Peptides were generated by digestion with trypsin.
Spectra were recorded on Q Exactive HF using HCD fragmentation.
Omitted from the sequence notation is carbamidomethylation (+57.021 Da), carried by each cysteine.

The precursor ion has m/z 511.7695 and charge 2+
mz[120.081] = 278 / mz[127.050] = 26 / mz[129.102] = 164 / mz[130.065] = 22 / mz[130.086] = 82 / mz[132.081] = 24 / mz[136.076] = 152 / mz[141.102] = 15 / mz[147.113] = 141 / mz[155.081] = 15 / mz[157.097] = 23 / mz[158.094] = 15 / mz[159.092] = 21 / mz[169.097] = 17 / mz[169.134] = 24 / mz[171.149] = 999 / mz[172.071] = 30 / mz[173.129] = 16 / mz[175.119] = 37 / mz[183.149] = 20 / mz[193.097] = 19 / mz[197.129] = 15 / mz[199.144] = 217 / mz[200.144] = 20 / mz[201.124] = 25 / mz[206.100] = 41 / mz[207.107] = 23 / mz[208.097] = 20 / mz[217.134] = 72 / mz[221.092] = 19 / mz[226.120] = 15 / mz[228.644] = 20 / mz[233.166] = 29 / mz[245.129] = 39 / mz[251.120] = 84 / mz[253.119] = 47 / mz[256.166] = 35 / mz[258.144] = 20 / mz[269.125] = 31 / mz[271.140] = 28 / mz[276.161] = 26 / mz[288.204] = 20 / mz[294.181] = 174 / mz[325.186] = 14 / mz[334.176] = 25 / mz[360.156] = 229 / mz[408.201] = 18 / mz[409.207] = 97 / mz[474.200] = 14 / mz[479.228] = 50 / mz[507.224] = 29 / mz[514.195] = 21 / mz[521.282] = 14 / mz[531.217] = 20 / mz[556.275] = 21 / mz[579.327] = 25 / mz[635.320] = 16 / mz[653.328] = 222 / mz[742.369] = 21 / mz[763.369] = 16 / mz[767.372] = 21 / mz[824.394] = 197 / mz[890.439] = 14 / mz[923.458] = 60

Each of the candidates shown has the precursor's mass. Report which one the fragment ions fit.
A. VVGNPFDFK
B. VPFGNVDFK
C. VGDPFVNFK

Option A, VVGNPFDFK. How many b and y ions does each candidate match? 10 for A, 5 for B and 4 for C.

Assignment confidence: confident
Assignments: 120.081 imm F, 129.102 y1-H2O, 130.086 y1-NH3, 147.113 y1, 157.097 internal VG, 171.149 a2, 172.071 internal GN, 199.144 b2, 217.134 internal PF-CO, 245.129 internal PF, 256.166 b3, 269.125 internal GNP, 271.140 internal VGN, 294.181 y2, 360.156 internal PFD, 409.207 y3, 474.200 internal NPFD, 507.224 internal PFDF, 556.275 y4, 635.320 y5-H2O, 653.328 y5, 767.372 y6, 824.394 y7, 923.458 y8